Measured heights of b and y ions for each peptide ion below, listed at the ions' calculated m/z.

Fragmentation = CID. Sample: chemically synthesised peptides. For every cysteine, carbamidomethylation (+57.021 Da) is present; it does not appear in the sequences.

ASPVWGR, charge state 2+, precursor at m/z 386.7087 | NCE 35
(159.0764 2) = b2
(307.6741 100) = y5++
(355.1976 1) = b4
(418.2197 3) = y3
(614.3409 8) = y5

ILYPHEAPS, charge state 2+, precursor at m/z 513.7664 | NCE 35
(203.1026 17) = y2
(227.1754 34) = b2
(274.1397 2) = y3
(390.2387 11) = b3
(400.6823 17) = y7++
(412.7187 1) = b7++
(457.2243 3) = y8++
(461.2451 9) = b8++
(487.2915 1) = b4
(540.2413 6) = y5
(624.3504 2) = b5
(637.2940 35) = y6
(753.3930 3) = b6
(800.3574 100) = y7
(824.4301 29) = b7
(913.4414 5) = y8

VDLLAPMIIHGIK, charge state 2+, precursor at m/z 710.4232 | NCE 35
(317.2183 2) = y3
(328.1867 8) = b3
(441.2708 6) = b4
(454.2773 4) = y4
(454.7729 7) = y8++
(490.2915 12) = y9++
(512.3079 16) = b5
(546.8336 6) = y10++
(567.3613 4) = y5
(580.8284 1) = b11++
(603.3755 23) = y11++
(660.8890 3) = y12++
(680.4454 2) = y6
(811.4858 2) = y7
(853.4852 2) = b8
(908.5386 100) = y8
(966.5693 2) = b9
(979.5757 35) = y9
(1092.6598 5) = y10
(1103.6282 3) = b10
(1160.6497 2) = b11
(1273.7336 5) = b12

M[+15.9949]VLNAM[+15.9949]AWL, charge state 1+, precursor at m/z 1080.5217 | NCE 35
(474.2381 4) = b4
(536.2537 4) = y4
(545.2752 11) = b5
(607.2908 3) = y5
(692.3106 15) = b6
(721.3338 7) = y6
(763.3477 31) = b7
(834.4178 13) = y7
(933.4863 3) = y8
(949.4270 100) = b8

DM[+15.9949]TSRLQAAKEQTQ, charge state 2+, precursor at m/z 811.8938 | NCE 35
(248.1241 5) = y2
(263.0696 2) = b2
(376.1827 5) = y3
(451.1493 3) = b4
(452.2302 9) = y8++
(495.7373 1) = b9++
(505.2253 6) = y4
(559.7848 3) = b10++
(586.8228 1) = y10++
(607.2504 10) = b5
(624.3061 10) = b11++
(630.3387 10) = y11++
(633.3203 44) = y5
(680.8626 8) = y12++
(688.3354 23) = b12++
(704.3574 27) = y6
(720.3345 15) = b6
(738.8592 23) = b13++
(754.3803 100) = y13++
(775.3945 32) = y7
(848.3931 50) = b7
(903.4531 4) = y8
(919.4302 38) = b8
(990.4673 80) = b9
(1016.5371 6) = y9
(1118.5623 54) = b10
(1172.6382 1) = y10
(1247.6049 23) = b11
(1259.6703 2) = y11
(1360.7179 1) = y12
(1375.6635 4) = b12
(1476.7111 1) = b13

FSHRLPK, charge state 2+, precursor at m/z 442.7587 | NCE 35
(147.1128 2) = y1
(235.1077 7) = b2
(244.1656 25) = y2
(321.1795 5) = b5++
(325.7085 100) = y5++
(357.2496 8) = y3
(369.2245 66) = y6++
(372.1666 6) = b3
(513.3508 19) = y4
(528.2678 16) = b4
(641.3518 52) = b5
(650.4097 24) = y5
(737.4417 4) = y6
(738.4045 3) = b6

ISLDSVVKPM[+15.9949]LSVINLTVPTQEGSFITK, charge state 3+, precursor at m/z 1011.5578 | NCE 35
(429.2344 1) = b4
(508.3130 1) = y4
(554.2877 4) = y10++
(595.3450 1) = y5
(615.3348 1) = b6
(643.8549 1) = b12++
(652.3665 2) = y6
(693.3891 2) = b13++
(710.8878 3) = y13++
(714.4033 4) = b7
(749.9311 1) = b14++
(781.4091 3) = y7
(806.9526 8) = b15++
(824.4512 3) = y15++
(842.4982 7) = b8
(863.4946 24) = b16++
(873.9855 2) = y16++
(909.4677 3) = y8
(914.0184 8) = b17++
(917.5015 2) = y17++
(939.5510 3) = b9
(963.5527 16) = b18++
(974.0435 3) = y18++
(1086.5863 3) = b10
(1096.0875 3) = y20++
(1107.5681 100) = y10
(1126.6322 2) = b21++
(1160.1350 2) = y21++
(1191.1534 4) = b22++
(1199.6704 3) = b11
(1206.6365 16) = y11
(1209.6693 4) = y22++
(1219.6642 2) = b23++
(1263.1802 2) = b24++
(1286.7024 2) = b12
(1302.7195 2) = y24++
(1307.6842 15) = y12
(1336.7144 3) = b25++
(1385.7709 4) = b13
(1393.2565 2) = b26++
(1420.7682 3) = y13
(1443.7803 2) = b27++
(1498.8550 3) = b14
(1534.8112 1) = y14

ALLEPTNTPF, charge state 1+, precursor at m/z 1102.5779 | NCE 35
(427.2551 1) = b4
(478.2296 1) = y4
(524.3079 2) = b5
(579.2773 2) = y5
(625.3555 8) = b6
(676.3301 78) = y6
(739.3985 11) = b7
(805.3727 26) = y7
(840.4462 100) = b8
(918.4567 6) = y8
(937.4989 2) = b9

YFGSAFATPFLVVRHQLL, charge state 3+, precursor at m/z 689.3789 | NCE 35
(311.1390 6) = b2
(368.1605 1) = b3
(526.2296 2) = b5
(611.3770 3) = y10++
(661.9008 4) = y11++
(673.2980 1) = b6
(697.4194 3) = y12++
(770.9536 25) = y13++
(806.4721 15) = y14++
(849.9882 7) = y15++
(878.4988 100) = y16++
(952.0331 7) = y17++

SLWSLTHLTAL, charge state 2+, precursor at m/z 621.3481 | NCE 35
(201.1234 4) = b2
(203.1390 26) = y2
(304.1867 8) = y3
(387.2027 8) = b3
(417.2708 9) = y4
(469.7584 4) = b8++
(474.2347 4) = b4
(520.2822 26) = b9++
(521.2900 70) = y9++
(554.3297 11) = y5
(555.8007 81) = b10++
(577.8320 2) = y10++
(587.3188 6) = b5
(655.3774 21) = y6
(688.3665 4) = b6
(768.4614 6) = y7
(825.4254 15) = b7
(855.4935 23) = y8
(938.5094 19) = b8
(1039.5571 100) = b9
(1041.5728 17) = y9
(1110.5942 36) = b10

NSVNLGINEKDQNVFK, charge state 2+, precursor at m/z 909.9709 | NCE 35
(294.1812 10) = y2
(301.1506 5) = b3
(393.2496 4) = y3
(415.1936 5) = b4
(507.2926 8) = y4
(528.2776 11) = b5
(561.2829 1) = y9++
(585.2991 5) = b6
(617.8250 6) = y10++
(635.3511 34) = y5
(646.3357 8) = y11++
(698.3832 7) = b7
(702.8777 12) = y12++
(713.8497 3) = b13++
(750.3781 26) = y6
(759.8992 44) = y13++
(763.3839 10) = b14++
(809.4334 30) = y14++
(812.4261 3) = b8
(836.9181 11) = b15++
(852.9494 17) = y15++
(878.4730 39) = y7
(941.4687 8) = b9
(1007.5156 18) = y8
(1069.5636 5) = b10
(1121.5586 69) = y9
(1184.5906 42) = b11
(1234.6426 19) = y10
(1291.6641 100) = y11
(1312.6492 8) = b12
(1404.7482 23) = y12
(1426.6921 7) = b13
(1518.7911 27) = y13
(1525.7605 25) = b14
(1617.8595 1) = y14
(1672.8290 5) = b15

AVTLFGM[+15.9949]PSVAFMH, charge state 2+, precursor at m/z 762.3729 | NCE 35
(272.1605 4) = b3
(287.1172 2) = y2
(385.2445 6) = b4
(434.1856 8) = y3
(505.2228 18) = y4
(532.3130 12) = b5
(570.2543 10) = y10++
(589.3344 5) = b6
(604.2912 2) = y5
(626.7963 21) = y11++
(677.3201 46) = y12++
(691.3232 4) = y6
(726.8544 2) = y13++
(736.3698 36) = b7
(788.3760 100) = y7
(833.4226 1) = b8
(920.4546 3) = b9
(935.4114 18) = y8
(992.4329 85) = y9
(1019.5230 9) = b10
(1090.5602 6) = b11
(1139.5012 47) = y10
(1237.6285 3) = b12
(1252.5853 5) = y11
(1353.6329 2) = y12
(1368.6691 2) = b13